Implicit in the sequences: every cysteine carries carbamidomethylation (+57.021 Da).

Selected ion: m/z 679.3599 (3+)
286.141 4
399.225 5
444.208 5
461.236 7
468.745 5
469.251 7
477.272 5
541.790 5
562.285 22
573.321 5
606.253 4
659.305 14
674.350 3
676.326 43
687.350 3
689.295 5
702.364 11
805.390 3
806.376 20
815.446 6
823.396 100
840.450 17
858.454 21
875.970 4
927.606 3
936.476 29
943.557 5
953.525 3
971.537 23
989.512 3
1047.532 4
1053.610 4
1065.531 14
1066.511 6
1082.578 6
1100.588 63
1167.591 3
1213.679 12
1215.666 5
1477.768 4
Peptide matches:
* GDIIKETTLEIFNTQDAK [99%]
Modifications: none | Chemical formula: C89H146N22O32 | Calculated mass: 2035.0474 Da | Share of listed intensity explained: 84% | Bond coverage: 9 of 17 | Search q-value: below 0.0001 | Observed mass: 2035.058 Da
Assignments:
286.141 4 b3
399.225 5 b4
444.208 5 y4-17
461.236 7 y4
468.745 5 y8^2+
469.251 7 none
477.272 5 b9-18^2+
541.790 5 b10-18^2+
562.285 22 y5
573.321 5 none
606.253 4 none
659.305 14 y6-17
674.350 3 none
676.326 43 y6
687.350 3 none
689.295 5 none
702.364 11 none
805.390 3 y7-18
806.376 20 y7-17
815.446 6 none
823.396 100 y7
840.450 17 b8-18
858.454 21 b8
875.970 4 y15^2+
927.606 3 none
936.476 29 y8
943.557 5 none
953.525 3 b9-18
971.537 23 b9
989.512 3 none
1047.532 4 none
1053.610 4 none
1065.531 14 y9
1066.511 6 none
1082.578 6 b10-18
1100.588 63 b10
1167.591 3 none
1213.679 12 b11
1215.666 5 none
1477.768 4 none

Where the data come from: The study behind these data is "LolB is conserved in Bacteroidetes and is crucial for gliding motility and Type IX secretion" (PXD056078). The sample analysed here came from Flavobacterium johnsoniae. The digesting enzyme was trypsin. The instrument was timsTOF Pro.